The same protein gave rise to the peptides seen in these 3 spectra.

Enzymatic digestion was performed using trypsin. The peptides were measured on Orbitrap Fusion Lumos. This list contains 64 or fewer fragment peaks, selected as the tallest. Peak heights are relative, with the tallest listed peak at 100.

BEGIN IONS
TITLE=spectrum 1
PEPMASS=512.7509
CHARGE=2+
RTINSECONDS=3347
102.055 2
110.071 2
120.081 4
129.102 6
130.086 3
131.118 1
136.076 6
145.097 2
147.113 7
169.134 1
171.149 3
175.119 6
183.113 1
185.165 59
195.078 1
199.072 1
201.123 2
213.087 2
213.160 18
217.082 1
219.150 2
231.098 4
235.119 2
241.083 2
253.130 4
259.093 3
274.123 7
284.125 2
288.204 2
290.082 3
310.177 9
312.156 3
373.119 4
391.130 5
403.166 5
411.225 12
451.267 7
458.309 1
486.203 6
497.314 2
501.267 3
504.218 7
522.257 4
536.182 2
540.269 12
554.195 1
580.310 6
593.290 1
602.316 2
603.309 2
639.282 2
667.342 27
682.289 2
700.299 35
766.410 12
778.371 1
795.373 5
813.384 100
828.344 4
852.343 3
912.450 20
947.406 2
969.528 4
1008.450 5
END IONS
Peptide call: EEVSEYLR - 0.99
Identified fragments: 175.119: y1 +R, 288.204: y2 +L, 451.267: y3 +Y, 580.310: y4 +E, 667.342: y5 +S, 766.410: y6 +V, 259.093: b2 +EE, 241.083: b2-H2O, 102.055: a1, 231.098: a2, 136.076: imm. Y
Likely interfering peptide: LVLC[Carbamidomethyl]ETYK (2+), giving 147.113: y1, 213.160: b2, 310.177: y2, 411.225: y3, 540.269: y4, 700.299: y5, 813.384: y6, 912.450: y7

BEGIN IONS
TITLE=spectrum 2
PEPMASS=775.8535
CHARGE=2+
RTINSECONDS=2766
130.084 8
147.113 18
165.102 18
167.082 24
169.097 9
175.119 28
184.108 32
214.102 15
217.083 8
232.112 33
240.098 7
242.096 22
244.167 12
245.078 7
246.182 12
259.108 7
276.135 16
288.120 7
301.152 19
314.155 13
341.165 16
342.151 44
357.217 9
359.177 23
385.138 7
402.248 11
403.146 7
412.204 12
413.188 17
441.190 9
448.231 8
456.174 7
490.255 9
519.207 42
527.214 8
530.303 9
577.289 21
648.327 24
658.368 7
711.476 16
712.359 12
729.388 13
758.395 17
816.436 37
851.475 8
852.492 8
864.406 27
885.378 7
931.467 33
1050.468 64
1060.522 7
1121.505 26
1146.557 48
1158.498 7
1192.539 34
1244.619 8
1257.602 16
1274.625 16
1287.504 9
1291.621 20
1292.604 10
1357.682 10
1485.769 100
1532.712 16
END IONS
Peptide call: QMVAAGESEASDEVK - 0.99
Identified fragments: 147.113: y1 +K, 246.182: y2 +V, 490.255: y4 +DE, 577.289: y5 +S, 648.327: y6 +A, 864.406: y8 +SE, 1050.468: y10 +GE, 1121.505: y11 +A, 1192.539: y12 +A, 1291.621: y13 +V, 359.177: b3 +QMV, 130.084: y1-NH3, 357.217: y3-H2O, 242.096: b2-H2O, 341.165: b3-H2O, 342.151: b3-NH3, 412.204: b4-H2O, 413.188: b4-NH3, 885.378: b9-H2O, 1158.498: b12-H2O, 1287.504: b13-H2O, 232.112: a2, 288.120: int(SEA)

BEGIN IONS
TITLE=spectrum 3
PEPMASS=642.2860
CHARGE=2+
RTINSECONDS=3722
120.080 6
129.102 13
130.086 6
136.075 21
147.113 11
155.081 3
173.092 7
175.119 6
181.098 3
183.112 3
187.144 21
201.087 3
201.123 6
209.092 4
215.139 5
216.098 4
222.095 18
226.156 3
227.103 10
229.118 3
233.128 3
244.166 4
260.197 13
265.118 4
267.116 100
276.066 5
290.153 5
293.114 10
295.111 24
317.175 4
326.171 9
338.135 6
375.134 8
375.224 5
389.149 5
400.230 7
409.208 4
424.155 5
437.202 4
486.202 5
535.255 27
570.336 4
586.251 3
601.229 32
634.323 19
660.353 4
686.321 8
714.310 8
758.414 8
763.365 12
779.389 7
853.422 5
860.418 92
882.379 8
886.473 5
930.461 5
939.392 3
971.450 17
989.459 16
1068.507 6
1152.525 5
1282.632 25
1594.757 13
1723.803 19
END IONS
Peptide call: MYEPEVC[Carbamidomethyl]DIK - 0.99
Identified fragments: 147.113: y1 +K, 260.197: y2 +I, 375.224: y3 +D, 535.255: y4 +C[Carbamidomethyl], 634.323: y5 +V, 763.365: y6 +E, 860.418: y7 +P, 989.459: y8 +E, 1152.525: y9 +Y, 295.111: b2 +MY, 424.155: b3 +E, 129.102: y1-H2O, 130.086: y1-NH3, 971.450: y8-H2O, 267.116: a2, 201.123: int(EV-CO), 209.092: int(EP-H2O), 227.103: int(EP), 229.118: int(EV), 265.118: int(YE-CO), 276.066: int(C[Carbamidomethyl]D), 293.114: int(YE), 326.171: int(PEV), 375.134: int(VC[Carbamidomethyl]D), 389.149: int(EVC[Carbamidomethyl]), 486.202: int(PEVC[Carbamidomethyl]), 601.229: int(PEVC[Carbamidomethyl]D), 714.310: int(PEVC[Carbamidomethyl]DI), 136.075: imm. Y

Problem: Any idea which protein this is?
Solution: peptidylprolyl isomerase (g.22931, A0A1B6EJZ3, Cuerna arida).

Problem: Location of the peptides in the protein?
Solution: MYEPEVCDIK (52-61), EEVSEYLR (176-183), QMVAAGESEASDEVK (185-199).

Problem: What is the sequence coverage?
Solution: Of 237 residues, they cover 33 (14%).